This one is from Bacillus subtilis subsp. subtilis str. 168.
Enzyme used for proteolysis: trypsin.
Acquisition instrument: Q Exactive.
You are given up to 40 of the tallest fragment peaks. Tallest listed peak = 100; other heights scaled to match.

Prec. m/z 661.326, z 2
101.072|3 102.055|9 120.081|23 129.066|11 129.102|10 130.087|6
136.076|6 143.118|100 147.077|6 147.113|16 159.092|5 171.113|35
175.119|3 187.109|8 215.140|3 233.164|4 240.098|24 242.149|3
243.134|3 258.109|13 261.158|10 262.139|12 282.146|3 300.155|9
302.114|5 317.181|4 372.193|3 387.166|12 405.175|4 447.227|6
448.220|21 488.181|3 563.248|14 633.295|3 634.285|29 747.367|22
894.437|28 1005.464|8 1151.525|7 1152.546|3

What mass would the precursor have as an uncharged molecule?
From (m/z − 1.00728) × 2 we get 1320.637 Da.

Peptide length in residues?
Length: 11 residues.

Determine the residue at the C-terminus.
Lysine, K.

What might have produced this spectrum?
GIEQFLADWN[Deamidated]K
Assignment confidence: 0.98

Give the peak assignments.
147.113,y1 +K
262.139,y2 +N[Deamidated]
448.220,y3 +W
563.248,y4 +D
634.285,y5 +A
747.367,y6 +L
894.437,y7 +F
1151.525,y9 +EQ
171.113,b2 +GI
300.155,b3 +E
129.102,y1-H2O
130.087,y1-NH3
1005.464,y8-NH3
282.146,b3-H2O
143.118,a2
215.140,int(IE-CO)
233.164,int(FL-CO)
240.098,int(EQ-H2O)
243.134,int(IE)
258.109,int(EQ)
261.158,int(FL)
302.114,int(DW)
387.166,int(EQF-H2O)
405.175,int(EQF)
447.227,int(FLAD)
488.181,int(ADWN[Deamidated])
101.072,Imm-Q
102.055,Imm-E
120.081,Imm-F
159.092,Imm-W